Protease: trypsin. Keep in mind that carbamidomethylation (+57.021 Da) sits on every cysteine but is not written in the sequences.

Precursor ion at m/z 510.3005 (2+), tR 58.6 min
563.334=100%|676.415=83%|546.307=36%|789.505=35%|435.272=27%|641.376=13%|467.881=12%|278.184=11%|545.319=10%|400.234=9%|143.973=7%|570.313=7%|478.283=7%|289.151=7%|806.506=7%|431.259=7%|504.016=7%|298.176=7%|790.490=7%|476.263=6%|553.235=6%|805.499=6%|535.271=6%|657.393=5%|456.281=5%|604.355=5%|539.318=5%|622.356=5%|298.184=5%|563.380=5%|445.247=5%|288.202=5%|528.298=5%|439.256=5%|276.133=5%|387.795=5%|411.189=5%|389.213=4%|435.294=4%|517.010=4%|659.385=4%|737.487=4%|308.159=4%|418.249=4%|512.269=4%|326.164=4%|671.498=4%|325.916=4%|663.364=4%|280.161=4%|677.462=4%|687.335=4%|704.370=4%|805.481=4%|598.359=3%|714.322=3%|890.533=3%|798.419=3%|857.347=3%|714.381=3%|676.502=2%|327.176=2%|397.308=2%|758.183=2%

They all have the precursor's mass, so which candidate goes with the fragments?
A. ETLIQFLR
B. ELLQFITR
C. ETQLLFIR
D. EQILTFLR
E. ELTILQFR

Answer: A (ETLIQFLR). Count of matched b and y ions: 6 for A, 1 for B, 4 for C, 3 for D and 3 for E.

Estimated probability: 99%
Peaks accounted for:
563.33  y4+
676.42  y5+
546.31  y4-NH3+
789.51  y6+
435.27  y3+
545.32  y4-H2O+
456.28  TLIQ internal
288.20  y2+
439.26  b4-H2O+
276.13  QF internal
659.39  y5-NH3+
418.25  y3-NH3+
890.53  y7+
714.38  b6-H2O+